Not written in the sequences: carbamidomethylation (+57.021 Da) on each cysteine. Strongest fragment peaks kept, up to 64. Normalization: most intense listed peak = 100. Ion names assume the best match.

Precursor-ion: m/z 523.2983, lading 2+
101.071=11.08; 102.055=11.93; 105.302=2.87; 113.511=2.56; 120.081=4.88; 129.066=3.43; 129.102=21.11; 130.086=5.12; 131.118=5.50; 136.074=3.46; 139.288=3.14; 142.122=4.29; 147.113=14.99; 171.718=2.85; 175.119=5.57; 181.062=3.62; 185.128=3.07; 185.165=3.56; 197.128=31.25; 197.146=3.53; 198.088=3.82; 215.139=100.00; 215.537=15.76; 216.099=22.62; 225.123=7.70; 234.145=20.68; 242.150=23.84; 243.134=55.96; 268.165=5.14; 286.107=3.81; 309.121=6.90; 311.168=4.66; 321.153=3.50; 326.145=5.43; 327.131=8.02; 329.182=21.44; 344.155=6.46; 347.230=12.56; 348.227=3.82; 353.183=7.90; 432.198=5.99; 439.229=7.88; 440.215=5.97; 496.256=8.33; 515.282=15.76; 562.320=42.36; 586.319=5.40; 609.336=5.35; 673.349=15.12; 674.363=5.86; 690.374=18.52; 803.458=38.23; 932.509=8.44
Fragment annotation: 147.113 = y1; 234.145 = y2; 347.230 = y3; 562.320 = y5; 690.374 = y6; 803.458 = y7; 932.509 = y8; 243.134 = b2; 129.102 = y1-H2O; 130.086 = y1-NH3; 673.349 = y6-NH3; 225.123 = b2-H2O; 215.139 = a2; 198.088 = int(QS-H2O); 216.099 = int(QS); 242.150 = int(LQ); 326.145 = int(QSQ-H2O); 329.182 = int(LQS); 344.155 = int(QSQ); 101.071 = immonium Q; 102.055 = immonium E
Rank 1: IELQSQLSK, 99%
Molecular formula: C45H80N12O16 | Precursor error: +0.5 ppm | Cleavages seen: 7 of 8 | From protein: Keratin, type I cytoskeletal 9 (KRT9, P35527) | Residues: 382-390 | Residues the ladder does not order: S5-Q6

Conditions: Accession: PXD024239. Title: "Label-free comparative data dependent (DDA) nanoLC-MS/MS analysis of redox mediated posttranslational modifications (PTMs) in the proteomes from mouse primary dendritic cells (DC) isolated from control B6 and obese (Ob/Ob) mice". The sample was sourced from Mus musculus. The peptides result from digestion with trypsin. The experiment used Q Exactive HF as its mass spectrometer.